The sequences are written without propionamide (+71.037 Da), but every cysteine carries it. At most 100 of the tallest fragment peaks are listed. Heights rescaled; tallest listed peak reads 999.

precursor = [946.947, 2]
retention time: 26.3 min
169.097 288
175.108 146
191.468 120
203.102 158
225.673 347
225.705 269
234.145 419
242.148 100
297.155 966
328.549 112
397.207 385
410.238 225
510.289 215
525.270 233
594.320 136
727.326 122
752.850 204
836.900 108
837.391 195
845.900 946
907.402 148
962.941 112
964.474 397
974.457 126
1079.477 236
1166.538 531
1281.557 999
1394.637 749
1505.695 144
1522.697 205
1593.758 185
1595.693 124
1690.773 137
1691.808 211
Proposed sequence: TTPAQLDSDGSYFLYSK (almost certain, 99%)
Molecular formula: C85H125N19O30
Calculated mass: 1891.8840 Da
Bond coverage: 10 of 16
Cleavage: one end was not made by the enzyme
Peaks accounted for: 1281.557 is y11 | 297.155 is internal-PAQ | 845.900 is y15^2+ | 1394.637 is y12 | 1166.538 is y10 | 234.145 is y2 | 964.474 is y8 | 397.207 is y3 | 169.097 is internal-PA | 410.238 is internal-PAQL | 510.289 is y4 | 1522.697 is y13 | 752.850 is y13-H2O^2+ | 837.391 is y15-NH3^2+ | 1593.758 is y14 | 203.102 is b2 | 175.108 is a2 | 1505.695 is y13-NH3 | 1690.773 is y15 | 594.320 is b6-H2O | 836.900 is y15-H2O^2+ | 242.148 is internal-QL

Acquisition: Digestion: trypsin. MS instrument: Orbitrap Exploris 240 | fragmentation: HCD.